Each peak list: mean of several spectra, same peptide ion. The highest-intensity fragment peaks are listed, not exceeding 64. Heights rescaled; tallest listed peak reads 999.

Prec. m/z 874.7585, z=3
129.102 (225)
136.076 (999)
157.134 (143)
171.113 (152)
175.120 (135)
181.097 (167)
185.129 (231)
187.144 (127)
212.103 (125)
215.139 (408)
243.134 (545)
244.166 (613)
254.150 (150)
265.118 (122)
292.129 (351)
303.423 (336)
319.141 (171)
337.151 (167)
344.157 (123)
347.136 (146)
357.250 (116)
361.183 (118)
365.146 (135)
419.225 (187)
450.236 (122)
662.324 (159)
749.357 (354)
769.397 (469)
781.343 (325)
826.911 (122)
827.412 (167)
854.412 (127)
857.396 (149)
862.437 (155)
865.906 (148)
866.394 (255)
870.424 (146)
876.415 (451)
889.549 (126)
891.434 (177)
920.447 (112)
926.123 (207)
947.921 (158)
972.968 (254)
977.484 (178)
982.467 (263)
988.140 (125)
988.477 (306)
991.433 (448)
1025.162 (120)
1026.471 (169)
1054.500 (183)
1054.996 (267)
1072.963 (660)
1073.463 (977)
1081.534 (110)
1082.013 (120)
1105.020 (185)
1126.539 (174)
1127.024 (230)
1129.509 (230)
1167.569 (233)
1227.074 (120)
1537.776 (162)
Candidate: LATQTYYEDPDGSYEAFSVKIPK [strong]
Monoisotopic mass: 2621.2537 Da | Intensity explained: 28% | Order not shown by the fragments: L1-A2, T3-Q4, P10-E15, A16-K20, P22-K23
What each peak is:
244.166  y(2)
357.250  y(3)
889.549  y(8)
769.397  y(14) 2+
826.911  y(15) 2+
891.434  y(16) 2+
972.968  y(17) 2+
1054.500  y(18) 2+
1105.020  y(19) 2+
185.129  b(2)
129.102  y(1)-H2O
157.134  a(2)
136.076  imm. Y
827.412  y(15) 2+ M+1
1054.996  y(18) 2+ M+1

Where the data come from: The material is from Escherichia coli. Spectra were acquired by HCD fragmentation.